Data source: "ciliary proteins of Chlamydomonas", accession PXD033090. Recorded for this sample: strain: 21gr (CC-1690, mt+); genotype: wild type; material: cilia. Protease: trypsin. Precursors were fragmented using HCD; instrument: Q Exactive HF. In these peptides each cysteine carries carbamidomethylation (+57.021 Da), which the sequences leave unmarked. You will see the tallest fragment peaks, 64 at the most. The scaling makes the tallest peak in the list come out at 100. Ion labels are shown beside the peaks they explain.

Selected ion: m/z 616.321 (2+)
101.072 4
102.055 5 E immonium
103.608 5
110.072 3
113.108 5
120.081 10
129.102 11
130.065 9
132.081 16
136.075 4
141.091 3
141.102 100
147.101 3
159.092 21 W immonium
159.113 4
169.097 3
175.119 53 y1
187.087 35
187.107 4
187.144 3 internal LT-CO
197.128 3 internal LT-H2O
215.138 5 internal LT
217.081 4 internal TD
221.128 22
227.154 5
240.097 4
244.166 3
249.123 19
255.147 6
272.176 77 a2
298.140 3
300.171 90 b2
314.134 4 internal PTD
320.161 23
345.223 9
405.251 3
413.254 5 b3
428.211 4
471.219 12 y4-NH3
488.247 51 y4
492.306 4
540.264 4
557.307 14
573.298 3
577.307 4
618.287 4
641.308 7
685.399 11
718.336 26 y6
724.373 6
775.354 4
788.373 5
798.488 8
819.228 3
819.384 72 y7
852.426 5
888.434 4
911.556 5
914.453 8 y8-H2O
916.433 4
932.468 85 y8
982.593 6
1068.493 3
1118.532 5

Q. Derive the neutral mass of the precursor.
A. 1230.627 Da, the result of (m/z minus 1.00728) times 2.

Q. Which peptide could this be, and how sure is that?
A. LWLTTEPTDR - 99%

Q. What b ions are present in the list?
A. b2 and b3.